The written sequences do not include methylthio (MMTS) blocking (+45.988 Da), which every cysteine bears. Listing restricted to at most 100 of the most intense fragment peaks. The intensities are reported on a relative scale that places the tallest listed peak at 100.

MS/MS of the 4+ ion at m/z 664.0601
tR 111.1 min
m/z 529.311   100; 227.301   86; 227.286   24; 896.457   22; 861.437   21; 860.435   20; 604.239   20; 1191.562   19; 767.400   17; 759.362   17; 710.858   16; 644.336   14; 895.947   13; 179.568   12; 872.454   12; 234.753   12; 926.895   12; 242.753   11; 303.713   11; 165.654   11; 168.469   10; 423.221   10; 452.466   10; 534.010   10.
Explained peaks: {"529.311": "y5+", "644.336": "y6+", "759.362": "y7+", "872.454": "y8+", "710.858": "y13++", "767.400": "y14++", "860.435": "y16++", "895.947": "y17++", "604.239": "b6+"}
Likeliest peptide: MSEGQAMQAGELIANLDLDDPSAVR with a sodium ion in place of a proton (+21.982 Da); the site is not settled [tentative]
Observed mass: 2652.211 Da

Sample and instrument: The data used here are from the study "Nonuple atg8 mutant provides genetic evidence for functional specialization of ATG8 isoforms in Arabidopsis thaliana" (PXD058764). Sampled organism(s): Arabidopsis thaliana. Sample details: strain: Col-0; material: seedlings, 7-day-old; extract: streptavidin pull-down of biotinylated proteins, on-bead trypsin digest. The digestion used trypsin. Measured on Orbitrap Exploris 480 (HCD).